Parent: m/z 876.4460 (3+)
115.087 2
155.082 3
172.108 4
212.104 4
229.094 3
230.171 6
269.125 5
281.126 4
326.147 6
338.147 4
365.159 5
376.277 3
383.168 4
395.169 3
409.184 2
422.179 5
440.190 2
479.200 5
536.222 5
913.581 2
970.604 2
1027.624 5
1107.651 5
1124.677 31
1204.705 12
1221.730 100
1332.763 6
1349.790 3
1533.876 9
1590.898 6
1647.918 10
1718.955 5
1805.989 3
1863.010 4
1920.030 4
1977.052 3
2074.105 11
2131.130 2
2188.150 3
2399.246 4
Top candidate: GGGGPGGGGPGGGSAGGPSQPPGGGGPGIRK[TMT6plex] (high, 99%)
Mods: a TMT 6/10/11-plex tag on K31; Formula: C106[13C]4H176N37[15N]O37; Explained intensity: 94%; Bonds covered: 21 of 30; Order not fixed by the main ion series: P18-S19, G25-R30
Fragment ions: y1+ at 376.277, y7+ at 913.581, y8+ at 970.604, y9+ at 1027.624, y10+ at 1124.677, y11+ at 1221.730, y12+ at 1349.790, y14+ at 1533.876, y15+ at 1590.898, y16+ at 1647.918, y17+ at 1718.955, y18+ at 1805.989, y19+ at 1863.010, y20+ at 1920.030, y21+ at 1977.052, y22+ at 2074.105, y23+ at 2131.130, y24+ at 2188.150, y27+ at 2399.246, b4+ at 229.094, b5+ at 326.147, b6+ at 383.168, b7+ at 440.190, y10-NH3+ at 1107.651, y11-NH3+ at 1204.705, y12-NH3+ at 1332.763, b6-H2O+ at 365.159, b7-H2O+ at 422.179, b8-H2O+ at 479.200, b9-H2O+ at 536.222, int GP at 155.082, int GGP at 212.104, int GGGP at 269.125, intact tag at 230.171

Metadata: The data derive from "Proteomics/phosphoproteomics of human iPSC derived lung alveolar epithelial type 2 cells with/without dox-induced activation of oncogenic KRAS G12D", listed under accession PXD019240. The sample was taken from Homo sapiens. Sample details: strain: iPSC line with NKX2-1 GFP and SFTPC tdTomato reporters; material: iPSC-derived alveolar epithelial type 2 cells; genotype: doxycycline-inducible KRAS G12D in AAVS1; extract: whole proteome; tmt mix: doxycycline vs vehicle. The peptides result from digestion with trypsin. Instrument used: Q Exactive HF-X. Charge deconvolution was applied to those fragments whose charge was readable.